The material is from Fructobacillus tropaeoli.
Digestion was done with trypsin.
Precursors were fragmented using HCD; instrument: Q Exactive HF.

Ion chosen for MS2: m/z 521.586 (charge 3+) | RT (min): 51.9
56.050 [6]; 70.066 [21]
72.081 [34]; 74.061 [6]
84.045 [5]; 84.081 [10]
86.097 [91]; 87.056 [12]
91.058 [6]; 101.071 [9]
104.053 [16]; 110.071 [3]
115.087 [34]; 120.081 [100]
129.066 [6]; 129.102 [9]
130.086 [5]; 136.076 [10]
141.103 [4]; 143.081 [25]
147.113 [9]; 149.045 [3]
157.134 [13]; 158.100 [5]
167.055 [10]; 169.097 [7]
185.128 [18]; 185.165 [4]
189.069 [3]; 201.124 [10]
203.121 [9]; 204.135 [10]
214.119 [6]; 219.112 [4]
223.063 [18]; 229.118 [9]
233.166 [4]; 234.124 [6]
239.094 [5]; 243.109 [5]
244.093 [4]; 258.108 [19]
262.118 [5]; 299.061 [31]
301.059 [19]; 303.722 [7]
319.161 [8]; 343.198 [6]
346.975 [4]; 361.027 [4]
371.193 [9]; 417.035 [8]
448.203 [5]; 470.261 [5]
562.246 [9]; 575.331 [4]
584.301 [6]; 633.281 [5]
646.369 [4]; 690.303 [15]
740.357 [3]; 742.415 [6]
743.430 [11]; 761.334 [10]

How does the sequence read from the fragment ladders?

The precursor sits at m/z 521.586 with charge 3+, so the neutral mass is 1561.736 Da.

The y-ion series, read from the C-terminus, with a start of 19.018 (water plus a proton):
y1 147.113: +128.095 = K
y2 204.135: +57.022 = G
y3 319.161: +115.026 = D
y4 448.203: +129.042 = E
y5 562.246: +114.043 = N
y6 633.281: +71.035 = A
y7 690.303: +57.022 = G
y8 761.334: +71.031 = A
The last y ion falls 801.41 short of MH+, which corresponds to an unresolved gap

From a start of one proton (1.007), the b ions read from the N-terminal end:
b2 143.081: +142.074 = a mass that would fit A + A
b3 258.108: +115.027 = D
b4 371.193: +113.085 = L/I
b5 470.261: +99.068 = V
b6 584.301: +114.040 = N

Across the two ladders, b 584.301 to the complement of y 761.334: 218.12 = a mass that would fit A + F

From these steps alone: {142.074}DLVN{218.12}AGANEDGK. L = Leu or Ile.

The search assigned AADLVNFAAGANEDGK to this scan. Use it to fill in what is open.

- AA: calculated 142.074, observed 142.074
- FA: calculated 218.106, observed 218.12
Whole peptide: calculated 1561.737 Da, measured 1561.736.

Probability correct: 99%
Peak assignments: 120.081 [imm(F)]; 86.097 [imm(L/I)]; 115.087 [a2]; 72.081 [imm(V)]; 143.081 [b2]; 258.108 [b3]; 690.303 [y7]; 87.056 [imm(N)]; 84.081 [imm(K-NH3)]; 201.124 [int(DL-CO)]; 204.135 [y2]; 761.334 [y8]; 129.102 [y1-H2O]; 371.193 [b4]; 562.246 [y5]; 147.113 [y1]; 101.071 [int(AG-CO)]; 229.118 [int(DL)]; 319.161 [y3]; 129.066 [int(AG)]; 584.301 [b6]; 343.198 [a4]; 214.119 [int(VN)]; 74.061 [y1++]; 234.124 [int(NF-CO)]; 262.118 [int(NF)]; 470.261 [b5]; 243.109 [int(GAN)]; 448.203 [y4]; 130.086 [y1-NH3]; 84.045 [imm(E-H2O)]; 633.281 [y6]; 244.093 [int(NE)]; 219.112 [int(FA)]